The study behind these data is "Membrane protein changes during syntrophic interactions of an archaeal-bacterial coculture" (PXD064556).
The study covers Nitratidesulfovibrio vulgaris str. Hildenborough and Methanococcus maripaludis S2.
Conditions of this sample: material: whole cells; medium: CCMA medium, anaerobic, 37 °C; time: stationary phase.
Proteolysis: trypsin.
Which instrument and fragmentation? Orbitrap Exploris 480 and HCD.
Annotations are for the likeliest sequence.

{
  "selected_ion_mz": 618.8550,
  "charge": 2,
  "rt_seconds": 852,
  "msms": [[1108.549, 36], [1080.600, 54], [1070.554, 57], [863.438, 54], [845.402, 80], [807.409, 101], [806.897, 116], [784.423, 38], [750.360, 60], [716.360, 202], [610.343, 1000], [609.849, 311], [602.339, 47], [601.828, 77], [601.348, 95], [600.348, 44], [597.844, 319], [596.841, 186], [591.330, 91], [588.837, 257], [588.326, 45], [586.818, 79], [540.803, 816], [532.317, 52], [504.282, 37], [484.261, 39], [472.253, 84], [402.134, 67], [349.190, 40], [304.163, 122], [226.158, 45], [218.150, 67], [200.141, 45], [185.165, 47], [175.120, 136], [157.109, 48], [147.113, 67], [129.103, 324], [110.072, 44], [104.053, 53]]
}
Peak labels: 157.109 y1-H2O, 175.120 y1, 532.317 y4, 540.803 y9^2+, 609.849 p-H2O^2+, 610.343 p-NH3^2+, 784.423 b7-H2O, 1080.600 y9
Candidate sequences:
1. RGTAYRPFLR - 90%
Modified residues: none
Monoisotopic mass: 1235.6887 Da
Precursor error: +5.4 ppm
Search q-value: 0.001
Taxon: Nitratidesulfovibrio vulgaris
Observed mass: 1235.695 Da
Order not fixed by the main ion series: G2-R6, P7-L9